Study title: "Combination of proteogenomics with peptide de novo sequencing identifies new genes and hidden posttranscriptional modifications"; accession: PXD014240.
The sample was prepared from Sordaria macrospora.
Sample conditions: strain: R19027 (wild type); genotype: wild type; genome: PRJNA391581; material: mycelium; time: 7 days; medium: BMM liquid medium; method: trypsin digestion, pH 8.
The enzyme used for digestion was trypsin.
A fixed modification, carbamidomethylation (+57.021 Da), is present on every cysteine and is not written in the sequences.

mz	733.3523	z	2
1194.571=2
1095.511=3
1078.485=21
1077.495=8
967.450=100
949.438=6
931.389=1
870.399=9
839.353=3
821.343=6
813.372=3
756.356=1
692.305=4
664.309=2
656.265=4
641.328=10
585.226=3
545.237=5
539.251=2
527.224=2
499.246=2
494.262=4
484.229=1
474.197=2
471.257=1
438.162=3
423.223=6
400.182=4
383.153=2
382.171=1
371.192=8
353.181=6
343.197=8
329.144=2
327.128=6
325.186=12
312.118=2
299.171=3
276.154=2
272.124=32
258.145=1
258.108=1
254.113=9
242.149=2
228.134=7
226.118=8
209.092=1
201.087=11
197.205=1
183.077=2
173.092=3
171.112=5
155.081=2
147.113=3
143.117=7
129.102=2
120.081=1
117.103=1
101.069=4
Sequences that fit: {"EAAVQPGGDFAFEK": "99%"}
Modified residues: none; Chemical formula: C66H96N16O22; Calculated monoisotopic mass: 1464.6885 Da; Precursor error: +1.0 ppm; From protein: Extracellular serine-rich protein (SMACR_07157, A0A8S8ZQM1); Location: 144-157; Observed mass: 1464.690 Da
Peak labels:
101.069: imm Q
120.081: imm F
129.102: y1-H2O+
143.117: int(AV-CO)
147.113: y1+
155.081: int(PG)
171.112: int(AV)
173.092: a2+
183.077: b2-H2O+
201.087: b2+
226.118: int(QP)
228.134: int(VQ)
242.149: int(AAV)
254.113: b3-H2O+
258.145: y2-H2O+
272.124: b3+
276.154: y2+
299.171: int(AVQ)
325.186: int(VQP)
327.128: int(PGGD)
343.197: a4+
353.181: b4-H2O+
371.192: b4+
423.223: y3+
471.257: a5+
474.197: int(PGGDF)
484.229: y9++
494.262: y4+
499.246: b5+
539.251: y10-H2O++
545.237: int(PGGDFA)
641.328: y5+
756.356: y6+
813.372: y7+
870.399: y8+
949.438: y9-H2O+
967.450: y9+
1077.495: y10-H2O+
1078.485: y10-NH3+
1095.511: y10+
1194.571: y11+